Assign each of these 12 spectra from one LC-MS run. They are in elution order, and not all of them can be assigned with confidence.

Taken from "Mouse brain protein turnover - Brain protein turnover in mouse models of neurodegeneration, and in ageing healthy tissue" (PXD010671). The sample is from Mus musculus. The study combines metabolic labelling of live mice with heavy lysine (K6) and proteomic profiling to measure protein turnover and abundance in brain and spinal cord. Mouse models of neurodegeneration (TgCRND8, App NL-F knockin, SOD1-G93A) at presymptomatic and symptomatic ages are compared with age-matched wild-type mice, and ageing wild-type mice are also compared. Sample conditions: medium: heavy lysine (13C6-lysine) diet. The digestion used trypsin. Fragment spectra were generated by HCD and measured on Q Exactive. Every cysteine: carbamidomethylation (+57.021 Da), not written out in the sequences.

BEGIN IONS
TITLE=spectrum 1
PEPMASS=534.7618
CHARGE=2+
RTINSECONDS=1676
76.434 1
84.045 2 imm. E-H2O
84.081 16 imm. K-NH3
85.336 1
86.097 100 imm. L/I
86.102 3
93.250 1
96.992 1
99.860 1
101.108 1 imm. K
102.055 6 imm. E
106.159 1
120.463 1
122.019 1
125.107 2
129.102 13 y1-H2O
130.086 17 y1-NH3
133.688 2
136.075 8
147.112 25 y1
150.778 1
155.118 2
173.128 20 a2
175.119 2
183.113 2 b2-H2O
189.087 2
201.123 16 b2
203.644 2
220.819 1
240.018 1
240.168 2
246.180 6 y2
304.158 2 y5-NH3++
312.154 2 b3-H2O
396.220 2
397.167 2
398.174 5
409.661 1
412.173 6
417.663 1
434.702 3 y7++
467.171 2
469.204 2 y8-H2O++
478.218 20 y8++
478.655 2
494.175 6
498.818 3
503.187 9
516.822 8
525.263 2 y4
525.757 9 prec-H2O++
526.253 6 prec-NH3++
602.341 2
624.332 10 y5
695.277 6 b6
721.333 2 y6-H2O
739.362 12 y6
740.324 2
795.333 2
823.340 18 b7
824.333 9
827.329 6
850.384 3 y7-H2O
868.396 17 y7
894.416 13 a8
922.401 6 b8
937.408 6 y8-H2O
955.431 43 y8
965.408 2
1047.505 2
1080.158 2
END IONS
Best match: LSEDVEQVK with a sodium ion in place of a proton (+21.982 Da) (unlocalised), 90%

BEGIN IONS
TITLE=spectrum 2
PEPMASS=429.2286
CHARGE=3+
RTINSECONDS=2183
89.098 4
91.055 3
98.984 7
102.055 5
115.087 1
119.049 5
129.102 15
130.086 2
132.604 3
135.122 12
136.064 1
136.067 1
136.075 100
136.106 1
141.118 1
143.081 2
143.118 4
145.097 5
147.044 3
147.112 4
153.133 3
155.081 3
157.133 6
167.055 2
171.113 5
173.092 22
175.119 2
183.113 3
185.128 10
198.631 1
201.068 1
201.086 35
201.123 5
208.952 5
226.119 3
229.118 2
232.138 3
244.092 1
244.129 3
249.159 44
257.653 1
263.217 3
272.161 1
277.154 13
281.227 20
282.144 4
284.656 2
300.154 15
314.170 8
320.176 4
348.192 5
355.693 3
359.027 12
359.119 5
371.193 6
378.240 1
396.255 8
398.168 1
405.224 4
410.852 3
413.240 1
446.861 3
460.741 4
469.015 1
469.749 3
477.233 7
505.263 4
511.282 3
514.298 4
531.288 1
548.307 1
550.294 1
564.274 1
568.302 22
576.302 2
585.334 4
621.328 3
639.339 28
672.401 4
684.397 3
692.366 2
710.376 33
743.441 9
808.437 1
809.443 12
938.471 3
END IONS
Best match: unidentified

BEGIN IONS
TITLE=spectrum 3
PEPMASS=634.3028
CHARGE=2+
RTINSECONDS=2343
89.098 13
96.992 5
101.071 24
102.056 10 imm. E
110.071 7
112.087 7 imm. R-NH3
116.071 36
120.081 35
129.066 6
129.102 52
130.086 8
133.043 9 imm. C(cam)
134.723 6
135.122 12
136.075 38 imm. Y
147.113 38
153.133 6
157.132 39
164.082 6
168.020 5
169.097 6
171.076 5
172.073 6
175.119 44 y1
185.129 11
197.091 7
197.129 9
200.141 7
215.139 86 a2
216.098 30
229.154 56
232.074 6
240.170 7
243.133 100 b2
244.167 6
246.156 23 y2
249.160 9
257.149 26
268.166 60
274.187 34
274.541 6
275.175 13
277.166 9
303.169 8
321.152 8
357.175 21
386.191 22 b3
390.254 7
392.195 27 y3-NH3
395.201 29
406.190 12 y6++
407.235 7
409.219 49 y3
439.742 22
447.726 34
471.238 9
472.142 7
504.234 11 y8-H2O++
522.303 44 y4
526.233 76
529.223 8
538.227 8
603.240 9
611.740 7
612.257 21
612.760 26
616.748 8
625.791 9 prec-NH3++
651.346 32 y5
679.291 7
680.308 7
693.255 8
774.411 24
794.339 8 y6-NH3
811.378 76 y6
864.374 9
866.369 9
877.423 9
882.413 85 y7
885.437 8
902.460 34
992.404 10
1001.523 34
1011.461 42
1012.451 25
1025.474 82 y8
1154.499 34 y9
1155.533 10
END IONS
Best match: IEE[+14.0157]ACEIYAR, 65% or IE[+14.0157]EACEIYAR, 25%
The fragments leave the site open.

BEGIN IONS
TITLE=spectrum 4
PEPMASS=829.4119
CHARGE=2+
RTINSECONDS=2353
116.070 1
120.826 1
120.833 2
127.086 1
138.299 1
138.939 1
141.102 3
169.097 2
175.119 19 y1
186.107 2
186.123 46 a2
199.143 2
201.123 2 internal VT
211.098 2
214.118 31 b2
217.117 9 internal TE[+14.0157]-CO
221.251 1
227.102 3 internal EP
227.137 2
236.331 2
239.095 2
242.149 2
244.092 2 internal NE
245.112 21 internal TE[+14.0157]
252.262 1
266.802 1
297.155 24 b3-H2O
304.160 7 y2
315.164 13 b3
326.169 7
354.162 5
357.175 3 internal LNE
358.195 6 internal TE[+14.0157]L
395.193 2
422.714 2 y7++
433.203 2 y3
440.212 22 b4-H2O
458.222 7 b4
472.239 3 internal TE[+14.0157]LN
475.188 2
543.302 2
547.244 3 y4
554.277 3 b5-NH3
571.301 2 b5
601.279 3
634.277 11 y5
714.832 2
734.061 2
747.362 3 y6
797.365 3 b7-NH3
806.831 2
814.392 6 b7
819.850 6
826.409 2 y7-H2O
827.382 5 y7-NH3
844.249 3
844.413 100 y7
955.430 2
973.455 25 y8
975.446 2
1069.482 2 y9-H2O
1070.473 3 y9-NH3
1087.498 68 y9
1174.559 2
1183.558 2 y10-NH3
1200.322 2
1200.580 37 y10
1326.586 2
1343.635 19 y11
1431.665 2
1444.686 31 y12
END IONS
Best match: NVTE[+14.0157]LNEPLSNEER, 90%

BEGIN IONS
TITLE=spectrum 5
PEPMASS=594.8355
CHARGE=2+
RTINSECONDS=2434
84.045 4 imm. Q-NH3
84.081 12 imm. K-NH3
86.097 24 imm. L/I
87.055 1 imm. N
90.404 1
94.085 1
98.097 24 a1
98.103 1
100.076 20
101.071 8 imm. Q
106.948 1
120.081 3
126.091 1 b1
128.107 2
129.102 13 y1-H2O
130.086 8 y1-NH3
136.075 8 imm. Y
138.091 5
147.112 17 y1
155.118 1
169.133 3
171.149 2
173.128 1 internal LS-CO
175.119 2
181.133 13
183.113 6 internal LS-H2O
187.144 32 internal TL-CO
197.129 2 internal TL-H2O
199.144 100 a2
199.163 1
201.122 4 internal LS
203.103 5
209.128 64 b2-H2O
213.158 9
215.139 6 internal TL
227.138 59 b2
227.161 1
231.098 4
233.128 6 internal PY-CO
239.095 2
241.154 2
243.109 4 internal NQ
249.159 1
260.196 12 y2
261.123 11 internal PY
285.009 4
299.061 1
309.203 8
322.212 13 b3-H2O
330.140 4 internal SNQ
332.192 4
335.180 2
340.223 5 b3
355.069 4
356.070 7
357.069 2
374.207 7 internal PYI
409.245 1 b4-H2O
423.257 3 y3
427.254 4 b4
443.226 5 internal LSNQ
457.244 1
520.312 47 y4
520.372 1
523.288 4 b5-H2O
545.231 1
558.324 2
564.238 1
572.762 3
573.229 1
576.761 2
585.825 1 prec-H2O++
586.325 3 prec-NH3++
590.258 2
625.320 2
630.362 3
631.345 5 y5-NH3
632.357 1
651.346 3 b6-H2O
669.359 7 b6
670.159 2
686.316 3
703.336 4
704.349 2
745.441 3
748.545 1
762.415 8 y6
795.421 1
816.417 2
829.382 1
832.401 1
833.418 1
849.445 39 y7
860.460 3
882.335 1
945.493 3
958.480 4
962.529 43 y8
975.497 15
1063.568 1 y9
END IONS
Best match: [+26.0157]-VTLSNQPYIK, 85%

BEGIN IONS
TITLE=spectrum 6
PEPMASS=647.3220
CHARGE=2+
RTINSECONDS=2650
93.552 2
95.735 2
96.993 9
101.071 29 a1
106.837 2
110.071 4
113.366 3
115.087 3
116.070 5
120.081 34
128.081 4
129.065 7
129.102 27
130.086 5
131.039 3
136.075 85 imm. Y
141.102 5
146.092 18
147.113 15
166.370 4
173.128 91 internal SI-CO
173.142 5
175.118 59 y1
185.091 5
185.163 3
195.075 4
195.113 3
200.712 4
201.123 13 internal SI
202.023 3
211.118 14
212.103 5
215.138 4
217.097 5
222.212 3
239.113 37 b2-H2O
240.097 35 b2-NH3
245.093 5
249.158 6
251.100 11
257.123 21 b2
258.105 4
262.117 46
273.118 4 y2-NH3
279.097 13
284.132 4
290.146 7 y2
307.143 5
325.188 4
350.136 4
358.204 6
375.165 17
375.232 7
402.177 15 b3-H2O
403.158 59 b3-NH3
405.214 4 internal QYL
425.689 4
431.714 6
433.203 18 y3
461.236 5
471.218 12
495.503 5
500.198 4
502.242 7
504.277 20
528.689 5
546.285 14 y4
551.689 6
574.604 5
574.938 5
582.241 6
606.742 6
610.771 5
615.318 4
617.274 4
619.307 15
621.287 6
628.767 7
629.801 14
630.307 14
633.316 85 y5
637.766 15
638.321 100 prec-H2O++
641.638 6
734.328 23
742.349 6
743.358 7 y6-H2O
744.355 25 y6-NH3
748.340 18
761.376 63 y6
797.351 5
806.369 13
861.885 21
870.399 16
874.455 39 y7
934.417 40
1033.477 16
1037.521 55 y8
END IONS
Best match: QQYLQSIE[+14.0157]DR, 90%

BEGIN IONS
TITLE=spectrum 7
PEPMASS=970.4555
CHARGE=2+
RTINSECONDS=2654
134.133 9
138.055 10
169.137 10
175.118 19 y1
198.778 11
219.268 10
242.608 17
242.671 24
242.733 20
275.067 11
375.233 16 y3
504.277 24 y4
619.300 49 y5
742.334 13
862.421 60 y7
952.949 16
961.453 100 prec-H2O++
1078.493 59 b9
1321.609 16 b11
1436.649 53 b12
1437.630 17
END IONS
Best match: SIQEIQELDKDDESLR with a sodium ion in place of a proton (+21.982 Da) (unlocalised), 40%

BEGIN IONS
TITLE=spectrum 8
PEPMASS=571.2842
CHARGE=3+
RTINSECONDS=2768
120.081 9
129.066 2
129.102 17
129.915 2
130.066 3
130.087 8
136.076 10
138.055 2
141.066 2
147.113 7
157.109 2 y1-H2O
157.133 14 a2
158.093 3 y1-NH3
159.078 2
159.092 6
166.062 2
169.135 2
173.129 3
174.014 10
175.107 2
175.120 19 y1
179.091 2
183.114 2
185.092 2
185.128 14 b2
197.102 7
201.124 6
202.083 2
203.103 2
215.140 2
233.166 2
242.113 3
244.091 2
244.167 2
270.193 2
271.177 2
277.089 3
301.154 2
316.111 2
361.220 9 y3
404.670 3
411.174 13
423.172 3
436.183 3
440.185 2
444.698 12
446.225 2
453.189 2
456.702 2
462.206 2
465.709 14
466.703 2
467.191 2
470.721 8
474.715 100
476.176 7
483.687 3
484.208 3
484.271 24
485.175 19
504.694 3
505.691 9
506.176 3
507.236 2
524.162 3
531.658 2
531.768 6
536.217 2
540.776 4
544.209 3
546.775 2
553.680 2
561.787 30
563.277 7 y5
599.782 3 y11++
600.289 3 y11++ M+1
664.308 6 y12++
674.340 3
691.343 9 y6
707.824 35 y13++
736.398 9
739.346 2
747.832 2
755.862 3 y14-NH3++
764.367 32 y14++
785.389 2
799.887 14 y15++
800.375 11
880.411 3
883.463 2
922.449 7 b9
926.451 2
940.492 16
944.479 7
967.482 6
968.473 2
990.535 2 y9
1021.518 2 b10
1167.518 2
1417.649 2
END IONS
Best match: LALSEADSLVQSDVSR and a sodium ion in place of a proton (+21.982 Da), position not fixed by the fragments, 90%

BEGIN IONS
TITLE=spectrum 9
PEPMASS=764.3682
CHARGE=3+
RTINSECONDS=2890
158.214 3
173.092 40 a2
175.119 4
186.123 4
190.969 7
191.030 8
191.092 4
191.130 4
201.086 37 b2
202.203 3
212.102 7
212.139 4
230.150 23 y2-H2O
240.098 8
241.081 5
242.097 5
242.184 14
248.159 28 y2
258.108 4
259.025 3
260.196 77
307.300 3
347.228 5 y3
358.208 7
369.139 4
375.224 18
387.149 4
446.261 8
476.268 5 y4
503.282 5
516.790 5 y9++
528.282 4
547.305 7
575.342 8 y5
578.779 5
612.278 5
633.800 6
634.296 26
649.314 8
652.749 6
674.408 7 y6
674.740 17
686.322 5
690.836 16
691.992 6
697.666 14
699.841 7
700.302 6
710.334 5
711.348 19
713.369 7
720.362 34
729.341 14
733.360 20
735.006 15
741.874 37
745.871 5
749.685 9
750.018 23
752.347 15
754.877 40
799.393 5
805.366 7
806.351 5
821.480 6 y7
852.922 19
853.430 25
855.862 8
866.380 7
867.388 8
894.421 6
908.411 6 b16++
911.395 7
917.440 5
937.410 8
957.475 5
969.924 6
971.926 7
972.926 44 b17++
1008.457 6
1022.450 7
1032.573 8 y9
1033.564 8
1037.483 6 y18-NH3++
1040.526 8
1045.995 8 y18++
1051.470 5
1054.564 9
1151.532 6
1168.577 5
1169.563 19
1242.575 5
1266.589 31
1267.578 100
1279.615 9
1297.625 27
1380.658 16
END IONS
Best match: AEEQ[+0.9840]EPERTSTPNFVVEVTK, 55% or AEEQEPERTSTPNFVVEVTK with an M+1 precursor, 5% or AEEQEPERTSTPN[+0.9840]FVVEVTK, 5%

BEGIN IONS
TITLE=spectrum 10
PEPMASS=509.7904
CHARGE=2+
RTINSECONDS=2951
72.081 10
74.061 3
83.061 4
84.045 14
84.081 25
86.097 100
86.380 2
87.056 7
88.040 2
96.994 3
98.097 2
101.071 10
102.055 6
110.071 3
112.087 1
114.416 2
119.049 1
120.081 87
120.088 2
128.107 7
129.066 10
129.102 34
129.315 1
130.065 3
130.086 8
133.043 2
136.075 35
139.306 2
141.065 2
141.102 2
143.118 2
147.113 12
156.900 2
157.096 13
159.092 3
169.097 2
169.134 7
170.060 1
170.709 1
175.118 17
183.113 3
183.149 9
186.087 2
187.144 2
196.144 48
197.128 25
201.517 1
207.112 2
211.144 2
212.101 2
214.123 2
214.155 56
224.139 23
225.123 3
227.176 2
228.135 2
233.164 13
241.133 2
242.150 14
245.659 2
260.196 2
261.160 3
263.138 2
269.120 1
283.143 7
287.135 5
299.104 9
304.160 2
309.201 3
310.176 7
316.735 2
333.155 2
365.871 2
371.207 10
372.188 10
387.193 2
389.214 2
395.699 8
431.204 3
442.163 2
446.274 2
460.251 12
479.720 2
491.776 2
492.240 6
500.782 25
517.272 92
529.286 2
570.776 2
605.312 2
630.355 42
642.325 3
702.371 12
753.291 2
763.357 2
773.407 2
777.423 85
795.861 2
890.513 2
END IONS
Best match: no peptide assigned

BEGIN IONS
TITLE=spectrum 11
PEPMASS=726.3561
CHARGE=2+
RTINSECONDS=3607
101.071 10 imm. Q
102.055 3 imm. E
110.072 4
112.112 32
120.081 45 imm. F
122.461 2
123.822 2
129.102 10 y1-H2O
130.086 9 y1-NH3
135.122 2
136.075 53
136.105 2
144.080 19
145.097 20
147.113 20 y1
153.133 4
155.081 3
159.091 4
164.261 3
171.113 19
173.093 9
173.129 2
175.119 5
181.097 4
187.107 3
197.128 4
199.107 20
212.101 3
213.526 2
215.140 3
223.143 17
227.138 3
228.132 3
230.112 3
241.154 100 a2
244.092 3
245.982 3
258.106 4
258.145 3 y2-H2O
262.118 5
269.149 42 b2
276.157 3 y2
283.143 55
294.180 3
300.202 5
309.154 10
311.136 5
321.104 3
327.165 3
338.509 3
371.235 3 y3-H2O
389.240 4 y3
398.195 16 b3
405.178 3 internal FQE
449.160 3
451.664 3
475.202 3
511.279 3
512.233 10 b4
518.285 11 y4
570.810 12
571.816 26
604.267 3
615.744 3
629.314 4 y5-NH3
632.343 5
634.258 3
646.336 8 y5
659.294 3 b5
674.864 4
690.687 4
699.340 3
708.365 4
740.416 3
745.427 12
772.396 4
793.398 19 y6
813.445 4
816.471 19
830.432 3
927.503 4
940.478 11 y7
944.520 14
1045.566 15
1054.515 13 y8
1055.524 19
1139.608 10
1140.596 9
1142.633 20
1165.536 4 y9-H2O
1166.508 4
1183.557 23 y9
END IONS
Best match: [+26.0157]-ELENFFQELEK, 90%

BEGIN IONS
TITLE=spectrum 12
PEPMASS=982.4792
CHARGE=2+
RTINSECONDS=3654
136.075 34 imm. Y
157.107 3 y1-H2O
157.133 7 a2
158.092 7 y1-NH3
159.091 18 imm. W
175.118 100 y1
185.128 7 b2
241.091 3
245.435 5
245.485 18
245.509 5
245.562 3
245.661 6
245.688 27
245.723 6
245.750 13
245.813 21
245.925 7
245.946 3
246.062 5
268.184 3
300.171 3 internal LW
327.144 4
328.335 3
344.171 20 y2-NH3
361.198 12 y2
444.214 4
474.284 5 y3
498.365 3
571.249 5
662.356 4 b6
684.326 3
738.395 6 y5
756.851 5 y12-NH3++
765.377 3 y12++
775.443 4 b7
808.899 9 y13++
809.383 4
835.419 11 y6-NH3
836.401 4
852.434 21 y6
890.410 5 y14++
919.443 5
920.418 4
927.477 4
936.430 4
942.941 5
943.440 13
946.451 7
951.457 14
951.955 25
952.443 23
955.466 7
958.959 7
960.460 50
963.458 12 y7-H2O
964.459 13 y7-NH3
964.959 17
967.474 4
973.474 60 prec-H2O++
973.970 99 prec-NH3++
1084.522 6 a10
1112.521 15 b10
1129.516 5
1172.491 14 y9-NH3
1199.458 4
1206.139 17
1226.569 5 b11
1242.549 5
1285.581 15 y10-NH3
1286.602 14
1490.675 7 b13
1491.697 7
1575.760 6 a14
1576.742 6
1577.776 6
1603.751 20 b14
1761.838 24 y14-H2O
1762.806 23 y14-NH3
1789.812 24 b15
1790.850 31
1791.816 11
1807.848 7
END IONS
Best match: ALYSNILGEENTYLWR, carrying a sodium ion in place of a proton (+21.982 Da) at an undetermined site, 90%